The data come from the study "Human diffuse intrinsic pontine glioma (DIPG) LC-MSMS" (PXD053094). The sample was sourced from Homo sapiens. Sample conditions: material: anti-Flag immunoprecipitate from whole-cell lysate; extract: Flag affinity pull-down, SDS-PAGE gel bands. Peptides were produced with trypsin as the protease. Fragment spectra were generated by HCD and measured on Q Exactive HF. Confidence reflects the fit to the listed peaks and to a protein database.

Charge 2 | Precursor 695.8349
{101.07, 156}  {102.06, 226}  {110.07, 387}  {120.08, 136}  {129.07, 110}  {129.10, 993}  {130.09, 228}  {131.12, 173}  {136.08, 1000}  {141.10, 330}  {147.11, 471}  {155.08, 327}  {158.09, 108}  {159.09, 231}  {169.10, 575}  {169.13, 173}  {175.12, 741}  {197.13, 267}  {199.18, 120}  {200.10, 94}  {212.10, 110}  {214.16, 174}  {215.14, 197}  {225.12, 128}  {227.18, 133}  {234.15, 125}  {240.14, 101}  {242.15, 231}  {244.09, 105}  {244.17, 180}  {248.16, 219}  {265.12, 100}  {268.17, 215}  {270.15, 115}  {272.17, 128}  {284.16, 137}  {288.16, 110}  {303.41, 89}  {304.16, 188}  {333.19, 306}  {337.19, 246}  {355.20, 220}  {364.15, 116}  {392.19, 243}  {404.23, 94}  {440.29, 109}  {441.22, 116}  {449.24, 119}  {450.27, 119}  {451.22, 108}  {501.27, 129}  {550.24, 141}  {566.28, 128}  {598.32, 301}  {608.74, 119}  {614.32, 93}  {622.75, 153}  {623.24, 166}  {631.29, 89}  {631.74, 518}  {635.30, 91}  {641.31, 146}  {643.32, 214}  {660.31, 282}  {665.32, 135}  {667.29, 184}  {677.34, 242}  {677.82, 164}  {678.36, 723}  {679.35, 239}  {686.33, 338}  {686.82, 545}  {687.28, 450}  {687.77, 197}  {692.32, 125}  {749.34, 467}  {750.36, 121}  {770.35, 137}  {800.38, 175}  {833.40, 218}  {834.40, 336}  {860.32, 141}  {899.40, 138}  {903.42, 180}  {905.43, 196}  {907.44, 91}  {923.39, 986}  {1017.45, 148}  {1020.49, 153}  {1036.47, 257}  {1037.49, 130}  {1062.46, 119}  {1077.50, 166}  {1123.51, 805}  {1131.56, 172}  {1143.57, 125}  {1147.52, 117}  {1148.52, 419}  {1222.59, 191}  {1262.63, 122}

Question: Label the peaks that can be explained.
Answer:
- y_1, 147.11
- y_2, 234.15
- y_4, 449.24
- y_6, 635.30
- y_7, 692.32
- y_8, 749.34
- y_9, 923.39
- y_10, 1036.47
- y_11, 1123.51
- y_12, 1222.59
- y_13^2, 660.31
- b_2, 169.10
- b_3, 268.17
- b_4, 355.20
- y_1-18, 129.10
- y_1-17, 130.09
- b_4-18, 337.19
- b_5-18, 450.27
- a_2, 141.10
- parent-18^2, 686.82
- internal-GGE, 244.09
- internal-PVS, 284.16
- imm(E), 102.06

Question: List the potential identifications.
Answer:
  APVSIC[+71.0371]GGGENTSK, probability 0.99

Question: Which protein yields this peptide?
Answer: E3 ubiquitin-protein ligase Praja-1 (PJA1, Q8NG27), residues 236 to 249.

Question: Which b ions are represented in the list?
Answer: b2, b3 and b4.